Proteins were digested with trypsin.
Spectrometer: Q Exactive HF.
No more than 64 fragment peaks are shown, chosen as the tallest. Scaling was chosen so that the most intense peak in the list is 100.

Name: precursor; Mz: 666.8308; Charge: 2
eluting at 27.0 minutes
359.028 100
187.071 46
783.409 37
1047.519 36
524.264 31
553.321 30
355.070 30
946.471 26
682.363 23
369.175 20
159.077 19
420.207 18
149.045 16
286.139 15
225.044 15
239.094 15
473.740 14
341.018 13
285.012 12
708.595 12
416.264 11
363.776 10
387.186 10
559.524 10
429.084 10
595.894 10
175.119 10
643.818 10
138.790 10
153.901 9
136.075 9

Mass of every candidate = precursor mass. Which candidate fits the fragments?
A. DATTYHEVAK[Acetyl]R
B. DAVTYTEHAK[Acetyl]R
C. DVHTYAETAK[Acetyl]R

Select B (DAVTYTEHAK[Acetyl]R). For the b and y ions, the match counts are 3 for A, 12 for B and 2 for C.

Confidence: very strong, 99%
Fragment ions:
  136.075 Y immonium
  159.077 a2
  175.119 y1
  187.071 b2
  286.139 b3
  369.175 b4-H2O
  387.186 b4
  416.264 y3
  473.740 y7(2+)
  524.264 y8(2+)
  553.321 y4
  682.363 y5
  783.409 y6
  946.471 y7
  1047.519 y8